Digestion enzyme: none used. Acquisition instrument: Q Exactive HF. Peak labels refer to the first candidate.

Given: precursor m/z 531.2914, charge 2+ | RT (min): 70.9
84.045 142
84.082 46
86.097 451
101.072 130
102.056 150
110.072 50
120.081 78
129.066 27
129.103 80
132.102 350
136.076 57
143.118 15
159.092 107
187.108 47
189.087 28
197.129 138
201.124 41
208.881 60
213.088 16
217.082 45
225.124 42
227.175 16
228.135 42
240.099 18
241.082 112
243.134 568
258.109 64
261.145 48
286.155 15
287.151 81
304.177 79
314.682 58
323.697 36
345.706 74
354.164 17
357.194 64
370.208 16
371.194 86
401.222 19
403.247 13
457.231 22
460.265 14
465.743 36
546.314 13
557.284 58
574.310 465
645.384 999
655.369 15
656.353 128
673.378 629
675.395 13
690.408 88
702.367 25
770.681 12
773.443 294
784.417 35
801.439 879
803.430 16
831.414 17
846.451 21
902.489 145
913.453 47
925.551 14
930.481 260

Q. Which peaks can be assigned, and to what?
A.
| m/z | ion |
|---|---|
| 84.045 | Imm-E-H2O |
| 86.097 | Imm-L/I |
| 101.072 | Imm-Q |
| 102.056 | Imm-E |
| 120.081 | Imm-F |
| 132.102 | y1 |
| 228.135 | VQ internal |
| 240.099 | QE-H2O internal |
| 243.134 | y2-H2O |
| 258.109 | QE internal |
| 261.145 | y2 |
| 287.151 | b2-NH3 |
| 304.177 | b2 |
| 370.208 | VGNV internal |
| 371.194 | y3-H2O |
| 401.222 | b7 2+ |
| 403.247 | b3 |
| 457.231 | b8-NH3 2+ |
| 460.265 | b4 |
| 465.743 | b8 2+ |
| 546.314 | a5 |
| 557.284 | b5-NH3 |
| 574.310 | b5 |
| 645.384 | a6 |
| 655.369 | b6-H2O |
| 656.353 | b6-NH3 |
| 673.378 | b6 |
| 773.443 | a7 |
| 784.417 | b7-NH3 |
| 801.439 | b7 |
| 902.489 | a8 |
| 913.453 | b8-NH3 |
| 930.481 | b8 |

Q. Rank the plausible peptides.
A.
* FRVGNVQEL [very strong]

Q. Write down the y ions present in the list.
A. y1 and y2.

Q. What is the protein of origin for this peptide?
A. Collagen alpha-3(VI) chain (COL6A3, P12111), residues 1797 to 1805.

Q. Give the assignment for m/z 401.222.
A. Ion b7 2+ is the peak at m/z 401.222: the first 7 residues (FRVGNVQ), charge 2+.